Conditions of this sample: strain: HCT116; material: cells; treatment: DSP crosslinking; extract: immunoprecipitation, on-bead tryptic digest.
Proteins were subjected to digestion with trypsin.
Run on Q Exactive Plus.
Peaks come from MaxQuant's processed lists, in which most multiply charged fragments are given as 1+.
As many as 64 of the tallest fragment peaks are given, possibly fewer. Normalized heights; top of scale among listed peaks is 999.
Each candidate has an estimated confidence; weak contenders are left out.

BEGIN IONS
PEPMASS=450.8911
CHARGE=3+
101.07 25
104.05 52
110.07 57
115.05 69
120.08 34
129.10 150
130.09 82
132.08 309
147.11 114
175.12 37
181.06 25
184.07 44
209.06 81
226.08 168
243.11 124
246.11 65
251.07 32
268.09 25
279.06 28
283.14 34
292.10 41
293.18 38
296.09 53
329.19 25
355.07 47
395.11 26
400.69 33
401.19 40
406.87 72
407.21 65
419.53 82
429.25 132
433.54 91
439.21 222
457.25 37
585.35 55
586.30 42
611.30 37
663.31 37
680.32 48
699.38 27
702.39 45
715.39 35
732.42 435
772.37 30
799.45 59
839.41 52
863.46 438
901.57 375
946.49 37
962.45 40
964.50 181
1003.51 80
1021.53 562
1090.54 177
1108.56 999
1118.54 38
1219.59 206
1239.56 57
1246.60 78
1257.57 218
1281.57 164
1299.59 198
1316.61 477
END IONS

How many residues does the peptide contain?
Peptide length = 12 residues.

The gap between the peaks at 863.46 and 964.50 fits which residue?
Observed 101.04, residue mass 101.05, matched to threonine (T).

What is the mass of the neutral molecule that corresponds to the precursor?
A neutral mass of 1349.651 Da follows from (m/z − 1.00728) × 3.

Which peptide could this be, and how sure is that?
NQSGTMFRPGQK
Conf.: confident, 99%

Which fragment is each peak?
mz,ion
101.07,immonium Q
104.05,immonium M
120.08,immonium F
129.10,y1-H2O
130.09,y1-NH3
147.11,y1
226.08,b2-NH3
243.11,b2
246.11,int(SGT)
283.14,int(PGQ)
293.18,y5²⁺
429.25,y4
585.35,y5
715.39,y6-NH3
732.42,y6
863.46,y7
946.49,y8-H2O
964.50,y8
1003.51,y9-H2O
1021.53,y9
1090.54,y10-H2O
1108.56,y10
1219.59,y11-NH3

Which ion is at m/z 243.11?
The signal at m/z 243.11 corresponds to b2, namely the first 2 residues (NQ), charge 1+.

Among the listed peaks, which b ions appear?
b2.

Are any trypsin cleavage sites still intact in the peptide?
Count: 0.

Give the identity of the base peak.
mz=1108.56; ion=y10; description=the last 10 residues (SGTMFRPGQK), charge 1+